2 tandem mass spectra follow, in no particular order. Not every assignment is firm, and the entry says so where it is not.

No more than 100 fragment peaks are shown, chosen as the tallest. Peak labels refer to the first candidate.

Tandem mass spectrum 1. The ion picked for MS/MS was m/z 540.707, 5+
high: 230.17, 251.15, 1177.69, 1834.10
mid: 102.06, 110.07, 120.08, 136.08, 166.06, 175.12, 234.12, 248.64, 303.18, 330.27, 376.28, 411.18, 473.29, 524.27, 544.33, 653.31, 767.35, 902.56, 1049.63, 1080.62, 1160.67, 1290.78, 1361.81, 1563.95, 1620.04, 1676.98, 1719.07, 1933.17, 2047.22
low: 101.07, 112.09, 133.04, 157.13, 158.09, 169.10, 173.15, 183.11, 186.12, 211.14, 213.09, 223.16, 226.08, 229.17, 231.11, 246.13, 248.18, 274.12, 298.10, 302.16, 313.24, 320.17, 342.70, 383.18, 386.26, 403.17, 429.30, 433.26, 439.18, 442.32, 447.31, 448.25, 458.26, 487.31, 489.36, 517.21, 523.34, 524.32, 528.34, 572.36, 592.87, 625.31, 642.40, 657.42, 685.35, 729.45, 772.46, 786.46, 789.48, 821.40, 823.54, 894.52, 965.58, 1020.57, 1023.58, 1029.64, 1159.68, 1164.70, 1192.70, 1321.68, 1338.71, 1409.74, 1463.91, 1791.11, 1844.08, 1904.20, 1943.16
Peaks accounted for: 175.12 y1, 303.18 y2, 789.48 y4, 902.56 y5, 1049.63 y6, 1177.69 y7, 1290.78 y8, 1361.81 y9, 1719.07 y10, 1834.10 y11, 1933.17 y12, 2047.22 y13, 251.15 b2, 411.18 b3, 524.27 b4, 653.31 b5, 767.35 b6, 1338.71 b9, 1409.74 b10, 158.09 y1-17, 772.46 y4-17, 1159.68 y7-18, 1160.67 y7-17, 1321.68 b9-17, 223.16 a2, 383.18 a3, 625.31 a5, 246.13 internal-C[Carbamidomethyl]L-28, 274.12 internal-C[Carbamidomethyl]L, 298.10 internal-HC[Carbamidomethyl], 403.17 internal-C[Carbamidomethyl]LE, 429.30 internal-K[TMT6plex]A, 473.29 internal-DK[TMT6plex], 487.31 internal-K[TMT6plex]E, 517.21 internal-C[Carbamidomethyl]LEN, 544.33 internal-DK[TMT6plex]A, 572.36 internal-VDK[TMT6plex], 657.42 internal-DK[TMT6plex]AL, 101.07 imm Q, 102.06 imm E, 110.07 imm H, 112.09 imm R-17, 120.08 imm F, 133.04 imm C(cam), 230.17 tag ion
Candidates:
1. IHC[Carbamidomethyl]LENVDK[TMT6plex]ALQFLK[TMT6plex]EQR | 99%
Monoisotopic mass: 2698.4994 Da
Matched intensity: 68%
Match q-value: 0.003
Observed mass: 2698.499 Da

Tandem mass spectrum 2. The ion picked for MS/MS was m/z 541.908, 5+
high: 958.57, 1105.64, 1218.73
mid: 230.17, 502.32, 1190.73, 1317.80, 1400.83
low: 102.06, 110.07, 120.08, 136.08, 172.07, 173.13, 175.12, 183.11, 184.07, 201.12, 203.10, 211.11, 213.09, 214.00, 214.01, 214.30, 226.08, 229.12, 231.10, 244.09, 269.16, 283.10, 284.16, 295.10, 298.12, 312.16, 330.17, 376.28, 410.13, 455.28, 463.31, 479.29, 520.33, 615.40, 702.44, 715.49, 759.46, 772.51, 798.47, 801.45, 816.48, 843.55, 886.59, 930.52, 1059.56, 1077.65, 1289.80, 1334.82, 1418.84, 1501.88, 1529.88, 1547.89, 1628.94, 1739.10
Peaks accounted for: none made
Candidates: no reliable match
Observed mass: 2704.504 Da

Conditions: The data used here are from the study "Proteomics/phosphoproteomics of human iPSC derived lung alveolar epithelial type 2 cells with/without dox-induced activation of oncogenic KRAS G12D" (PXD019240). The sample comes from Homo sapiens. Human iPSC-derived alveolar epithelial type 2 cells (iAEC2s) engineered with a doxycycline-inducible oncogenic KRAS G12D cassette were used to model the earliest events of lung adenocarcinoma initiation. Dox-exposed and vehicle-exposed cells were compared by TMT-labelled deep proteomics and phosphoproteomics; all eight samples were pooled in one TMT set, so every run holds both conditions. Sample conditions: strain: iPSC line with NKX2-1 GFP and SFTPC tdTomato reporters; material: iPSC-derived alveolar epithelial type 2 cells; genotype: doxycycline-inducible KRAS G12D in AAVS1; extract: whole proteome; tmt mix: doxycycline vs vehicle. Digestion was done with trypsin. The instrument in this experiment was Q Exactive HF-X. These are deconvoluted peaks, so an ion of higher charge, the precursor included, can appear at its 1+ m/z.